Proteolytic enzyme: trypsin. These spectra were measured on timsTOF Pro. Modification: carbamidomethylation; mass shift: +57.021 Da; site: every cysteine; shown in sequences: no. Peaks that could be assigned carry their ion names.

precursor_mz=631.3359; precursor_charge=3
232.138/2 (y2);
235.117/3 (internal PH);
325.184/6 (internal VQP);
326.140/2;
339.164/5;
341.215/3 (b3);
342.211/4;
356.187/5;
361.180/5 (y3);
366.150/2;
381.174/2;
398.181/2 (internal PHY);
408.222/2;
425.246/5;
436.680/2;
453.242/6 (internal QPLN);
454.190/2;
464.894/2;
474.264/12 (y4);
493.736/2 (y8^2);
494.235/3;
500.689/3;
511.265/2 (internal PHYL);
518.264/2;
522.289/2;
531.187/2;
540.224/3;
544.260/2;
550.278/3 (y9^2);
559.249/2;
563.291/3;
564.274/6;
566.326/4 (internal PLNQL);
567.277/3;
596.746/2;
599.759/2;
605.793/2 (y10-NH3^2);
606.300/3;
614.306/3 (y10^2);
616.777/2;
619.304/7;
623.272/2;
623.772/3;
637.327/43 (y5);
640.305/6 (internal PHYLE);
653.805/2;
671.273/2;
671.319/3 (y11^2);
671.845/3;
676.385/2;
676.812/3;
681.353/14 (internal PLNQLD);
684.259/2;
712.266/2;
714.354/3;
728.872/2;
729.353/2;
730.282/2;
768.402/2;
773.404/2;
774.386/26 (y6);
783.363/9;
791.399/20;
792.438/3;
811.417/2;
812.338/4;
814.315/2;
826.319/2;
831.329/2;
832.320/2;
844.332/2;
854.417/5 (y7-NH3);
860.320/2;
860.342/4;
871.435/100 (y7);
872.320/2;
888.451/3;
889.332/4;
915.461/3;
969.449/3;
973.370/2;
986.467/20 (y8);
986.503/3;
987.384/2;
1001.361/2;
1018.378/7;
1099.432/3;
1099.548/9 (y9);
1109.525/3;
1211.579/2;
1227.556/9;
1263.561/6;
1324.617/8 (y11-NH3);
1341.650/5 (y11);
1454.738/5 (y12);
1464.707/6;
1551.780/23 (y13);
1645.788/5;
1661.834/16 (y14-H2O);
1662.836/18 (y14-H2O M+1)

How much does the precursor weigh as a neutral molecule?
1890.986 Da, from (m/z − 1.00728) × 3.

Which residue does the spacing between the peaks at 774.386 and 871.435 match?
The gap equals 97.049 and corresponds to proline (P), which has a residue mass of 97.053.

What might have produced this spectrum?
LVQPLNQLDPHYLEGR
P(correct): 0.99

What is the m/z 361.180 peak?
m/z: 361.180 | Ion: y3 | Description: the last 3 residues (EGR), charge 1+

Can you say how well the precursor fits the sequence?
Referenced to the computed m/z of 631.3390, the error is -4.9 ppm.